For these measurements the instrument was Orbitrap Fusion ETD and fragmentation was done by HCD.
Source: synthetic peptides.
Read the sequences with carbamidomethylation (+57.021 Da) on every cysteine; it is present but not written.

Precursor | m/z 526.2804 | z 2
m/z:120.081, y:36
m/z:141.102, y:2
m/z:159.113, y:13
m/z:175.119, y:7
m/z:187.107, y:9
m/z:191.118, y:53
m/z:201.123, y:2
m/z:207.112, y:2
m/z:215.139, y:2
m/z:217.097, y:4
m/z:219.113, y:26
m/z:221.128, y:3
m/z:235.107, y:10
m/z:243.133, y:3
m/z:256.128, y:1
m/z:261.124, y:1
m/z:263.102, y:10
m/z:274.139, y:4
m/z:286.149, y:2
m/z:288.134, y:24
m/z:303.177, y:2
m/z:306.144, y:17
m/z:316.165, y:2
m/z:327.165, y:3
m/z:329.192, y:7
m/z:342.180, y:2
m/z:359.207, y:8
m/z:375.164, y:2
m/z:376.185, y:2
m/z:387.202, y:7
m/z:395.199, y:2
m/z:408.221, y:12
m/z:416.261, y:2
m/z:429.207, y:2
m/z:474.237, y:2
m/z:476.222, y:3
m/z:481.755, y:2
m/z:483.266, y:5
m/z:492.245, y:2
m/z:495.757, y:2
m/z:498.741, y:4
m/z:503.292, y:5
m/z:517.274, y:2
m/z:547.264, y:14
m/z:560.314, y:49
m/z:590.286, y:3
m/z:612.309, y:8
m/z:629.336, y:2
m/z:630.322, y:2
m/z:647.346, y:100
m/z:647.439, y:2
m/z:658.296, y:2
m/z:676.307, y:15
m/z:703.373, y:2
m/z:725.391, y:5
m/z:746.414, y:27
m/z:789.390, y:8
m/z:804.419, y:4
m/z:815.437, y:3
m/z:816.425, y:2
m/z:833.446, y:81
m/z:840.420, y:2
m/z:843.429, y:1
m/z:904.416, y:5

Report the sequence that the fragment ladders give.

With a charge of 2+, the precursor at m/z 526.2804 amounts to 1050.546 Da as a neutral molecule.

y series, reading in from the C-terminus, initial value water plus a proton (19.018):
y1 175.119: +156.101 = R
y2 303.177: +128.058 = Q
y3 416.261: +113.084 = L/I
y4 503.292: +87.031 = S
y5 560.314: +57.022 = G
y6 647.346: +87.032 = S
y7 746.414: +99.068 = V
y8 833.446: +87.032 = S
Remainder from the last y ion to MH+: 218.11 = a gap consistent with A + F

The b series goes from the N-terminus, and its starting value is a proton (1.007):
b2 219.113: +218.106 = a gap consistent with A + F
b3 306.144: +87.031 = S
b5 492.245: +186.101 = a gap consistent with S + V

That gives (218.106 Da)SVSGSLQR; these steps do not settle the rest. Read L as L or I.

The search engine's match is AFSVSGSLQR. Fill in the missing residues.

AF weighs 218.106, for the gap of 218.106.
Total: 1050.546 Da calculated, 1050.546 Da from the precursor.

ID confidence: 0.99
Peak assignments: 120.08 -> imm(F) | 159.11 -> int SV-28 | 175.12 -> y1 | 187.11 -> int SV | 191.12 -> a2 | 201.12 -> int SL | 207.11 -> int FS-28 | 217.10 -> int FS-18 | 219.11 -> b2 | 235.11 -> int FS | 256.13 -> int SVS-18 | 274.14 -> int SVS | 286.15 -> y2-17 | 288.13 -> b3-18 | 303.18 -> y2 | 306.14 -> b3 | 387.20 -> b4-18 | 408.22 -> y8-18^2+ | 416.26 -> y3 | 474.24 -> b5-18 | 481.76 -> y9-18^2+ | 492.25 -> b5 | 503.29 -> y4 | 517.27 -> prec-18^2+ | 560.31 -> y5 | 629.34 -> y6-18 | 630.32 -> y6-17 | 647.35 -> y6 | 746.41 -> y7 | 815.44 -> y8-18 | 816.43 -> y8-17 | 833.45 -> y8